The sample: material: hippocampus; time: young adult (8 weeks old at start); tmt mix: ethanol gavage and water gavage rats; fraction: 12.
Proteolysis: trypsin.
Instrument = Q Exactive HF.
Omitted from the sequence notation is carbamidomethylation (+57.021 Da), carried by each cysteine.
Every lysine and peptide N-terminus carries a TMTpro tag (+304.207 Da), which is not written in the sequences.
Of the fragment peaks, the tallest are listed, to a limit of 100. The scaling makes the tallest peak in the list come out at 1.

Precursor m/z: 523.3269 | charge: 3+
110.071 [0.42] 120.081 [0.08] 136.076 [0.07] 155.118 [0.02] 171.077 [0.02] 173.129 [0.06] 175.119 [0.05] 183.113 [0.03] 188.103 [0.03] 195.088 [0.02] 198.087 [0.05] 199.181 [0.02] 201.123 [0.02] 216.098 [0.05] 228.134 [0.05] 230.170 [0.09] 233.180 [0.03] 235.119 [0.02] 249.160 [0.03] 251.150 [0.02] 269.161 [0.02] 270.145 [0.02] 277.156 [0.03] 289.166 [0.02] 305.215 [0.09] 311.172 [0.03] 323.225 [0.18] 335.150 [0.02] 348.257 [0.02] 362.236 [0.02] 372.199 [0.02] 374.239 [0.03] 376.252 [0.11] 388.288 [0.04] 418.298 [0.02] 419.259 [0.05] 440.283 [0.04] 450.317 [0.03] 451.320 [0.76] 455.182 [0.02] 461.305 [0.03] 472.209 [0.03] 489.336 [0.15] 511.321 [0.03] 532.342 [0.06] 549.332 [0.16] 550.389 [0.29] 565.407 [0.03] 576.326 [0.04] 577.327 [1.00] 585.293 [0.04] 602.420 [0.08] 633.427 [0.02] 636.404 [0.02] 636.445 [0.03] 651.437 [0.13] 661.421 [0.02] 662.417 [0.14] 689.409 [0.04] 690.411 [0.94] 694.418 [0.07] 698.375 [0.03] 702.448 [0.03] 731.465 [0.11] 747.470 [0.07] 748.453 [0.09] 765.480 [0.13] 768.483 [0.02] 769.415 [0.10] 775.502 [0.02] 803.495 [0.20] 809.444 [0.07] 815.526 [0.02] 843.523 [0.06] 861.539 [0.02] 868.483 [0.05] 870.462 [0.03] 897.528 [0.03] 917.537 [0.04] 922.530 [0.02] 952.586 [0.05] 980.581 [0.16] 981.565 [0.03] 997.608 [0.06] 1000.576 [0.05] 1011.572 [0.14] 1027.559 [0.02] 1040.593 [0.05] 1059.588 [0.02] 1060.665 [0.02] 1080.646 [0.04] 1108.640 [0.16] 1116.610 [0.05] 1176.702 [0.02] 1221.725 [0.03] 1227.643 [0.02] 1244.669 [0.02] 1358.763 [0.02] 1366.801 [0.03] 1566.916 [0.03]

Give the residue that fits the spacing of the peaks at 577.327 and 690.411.
That is a gap of 113.084, so it matches leucine or isoleucine (L/I) (residue mass 113.084).

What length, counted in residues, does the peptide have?
The peptide is 10 residues long.

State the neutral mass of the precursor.
Take the m/z, subtract 1.00728, multiply what remains by 3, and you get 1566.959 Da.

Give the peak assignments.
internal TV-CO = 173.129 | internal TV-H2O = 183.113 | internal NT-CO = 188.103 | internal NT-H2O = 198.087 | internal TV = 201.123 | internal NT = 216.098 | internal LN = 228.134 | whole tag = 305.215 | b1 = 362.236 | y4-H2O++ = 374.239 | y1 = 451.320 | a4 = 549.332 | y2 = 550.389 | b4 = 577.327 | y3-H2O = 633.427 | y3 = 651.437 | a5 = 662.417 | b5 = 690.411 | y4-H2O = 747.470 | y4-NH3 = 748.453 | y4 = 765.480 | a6 = 775.502 | b6 = 803.495 | y5-NH3 = 861.539 | b7 = 917.537 | b8-H2O = 1000.576

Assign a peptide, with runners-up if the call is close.
GSGAILNTVK - 99%

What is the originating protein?
DENN domain containing 1A (Dennd1a, A0ABK0LPF5), residues 463 to 472.